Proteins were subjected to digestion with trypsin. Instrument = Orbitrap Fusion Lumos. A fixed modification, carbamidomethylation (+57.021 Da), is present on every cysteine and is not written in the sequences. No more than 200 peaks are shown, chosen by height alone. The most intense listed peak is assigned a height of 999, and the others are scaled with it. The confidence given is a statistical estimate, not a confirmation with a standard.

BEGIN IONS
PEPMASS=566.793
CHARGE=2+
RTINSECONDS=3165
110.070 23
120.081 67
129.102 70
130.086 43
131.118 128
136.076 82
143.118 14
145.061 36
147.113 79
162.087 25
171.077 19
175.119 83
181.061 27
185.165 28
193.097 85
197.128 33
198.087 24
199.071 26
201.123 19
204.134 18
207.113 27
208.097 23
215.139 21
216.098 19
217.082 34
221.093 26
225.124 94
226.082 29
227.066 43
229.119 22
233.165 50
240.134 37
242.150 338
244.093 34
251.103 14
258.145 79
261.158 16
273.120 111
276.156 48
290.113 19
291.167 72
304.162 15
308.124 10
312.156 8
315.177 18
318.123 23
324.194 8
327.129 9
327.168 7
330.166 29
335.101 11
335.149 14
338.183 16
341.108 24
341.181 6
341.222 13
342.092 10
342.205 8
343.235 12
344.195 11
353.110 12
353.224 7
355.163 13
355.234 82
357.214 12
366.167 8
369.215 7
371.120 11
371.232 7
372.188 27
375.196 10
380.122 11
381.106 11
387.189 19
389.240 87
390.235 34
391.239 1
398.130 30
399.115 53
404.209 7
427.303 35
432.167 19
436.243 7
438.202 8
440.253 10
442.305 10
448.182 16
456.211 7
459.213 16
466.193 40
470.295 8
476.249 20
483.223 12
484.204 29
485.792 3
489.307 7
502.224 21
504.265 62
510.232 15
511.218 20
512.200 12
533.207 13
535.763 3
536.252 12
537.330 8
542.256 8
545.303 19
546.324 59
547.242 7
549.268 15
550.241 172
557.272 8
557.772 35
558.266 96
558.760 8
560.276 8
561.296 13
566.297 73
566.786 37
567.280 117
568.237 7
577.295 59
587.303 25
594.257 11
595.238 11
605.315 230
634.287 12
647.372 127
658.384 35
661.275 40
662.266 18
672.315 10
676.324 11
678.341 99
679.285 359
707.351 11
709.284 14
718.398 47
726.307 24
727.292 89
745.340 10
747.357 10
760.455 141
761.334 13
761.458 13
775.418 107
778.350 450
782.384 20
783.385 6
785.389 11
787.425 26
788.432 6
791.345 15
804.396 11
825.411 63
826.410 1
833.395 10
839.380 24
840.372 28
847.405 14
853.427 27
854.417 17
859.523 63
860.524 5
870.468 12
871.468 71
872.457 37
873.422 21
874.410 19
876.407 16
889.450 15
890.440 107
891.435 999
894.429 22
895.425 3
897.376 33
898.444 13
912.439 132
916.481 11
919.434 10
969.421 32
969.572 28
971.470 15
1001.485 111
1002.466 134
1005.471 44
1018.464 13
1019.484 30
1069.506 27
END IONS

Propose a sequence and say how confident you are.
LQLVETNCR (confidence 0.99)

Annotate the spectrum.
175.119 = y_1+, 198.087 = internal TN-H2O, 201.123 = internal VE-CO, 216.098 = internal TN, 225.124 = b_2-NH3+, 229.119 = internal VE, 242.150 = b_2+, 312.156 = internal VET-H2O, 318.123 = y_2-NH3+, 324.194 = internal LVE-H2O, 330.166 = internal VET, 335.149 = y_2+, 342.205 = internal LVE, 355.234 = b_3+, 432.167 = y_3-NH3+, 550.241 = y_4+, 661.275 = y_5-H2O+, 679.285 = y_5+, 778.350 = y_6+, 873.422 = y_7-H2O+, 874.410 = y_7-NH3+, 891.435 = y_7+, 1001.485 = y_8-H2O+, 1002.466 = y_8-NH3+, 1019.484 = y_8+

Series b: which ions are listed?
b2 and b3.

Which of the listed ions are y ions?
y1, y2, y4, y5, y6, y7 and y8.